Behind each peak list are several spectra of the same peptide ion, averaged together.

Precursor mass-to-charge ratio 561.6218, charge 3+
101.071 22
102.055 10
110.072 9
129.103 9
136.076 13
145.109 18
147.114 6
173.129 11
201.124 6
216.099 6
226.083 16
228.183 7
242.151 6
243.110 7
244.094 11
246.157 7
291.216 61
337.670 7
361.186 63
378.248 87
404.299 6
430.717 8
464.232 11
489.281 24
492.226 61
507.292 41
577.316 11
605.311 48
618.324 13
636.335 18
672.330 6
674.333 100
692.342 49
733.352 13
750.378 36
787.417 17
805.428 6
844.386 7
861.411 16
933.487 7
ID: [+144.1021]-TDMLSLQNEESK[+144.1021]
Conf.: confident
Explained intensity: 92%
Residues the ladder does not order: none
What each peak is:
101.071 → immonium Q
102.055 → immonium E
145.109 → tag ion
173.129 → LS-CO internal
201.124 → LS internal
216.099 → NE-CO internal
226.083 → NE-H2O internal
242.151 → LQ internal
243.110 → QN internal
244.094 → NE internal
246.157 → b1
291.216 → y1
361.186 → b2
378.248 → y2
430.717 → y6-H2O(2+)
464.232 → a3
489.281 → y3-H2O
492.226 → b3
507.292 → y3
577.316 → a4
605.311 → b4
618.324 → y4-H2O
636.335 → y4
674.333 → b5-H2O
692.342 → b5
733.352 → y5-NH3
750.378 → y5
787.417 → b6-H2O
805.428 → b6
861.411 → y6-NH3
933.487 → b7

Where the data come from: Material from Plasmodium falciparum was analysed. The fragmentation method was HCD.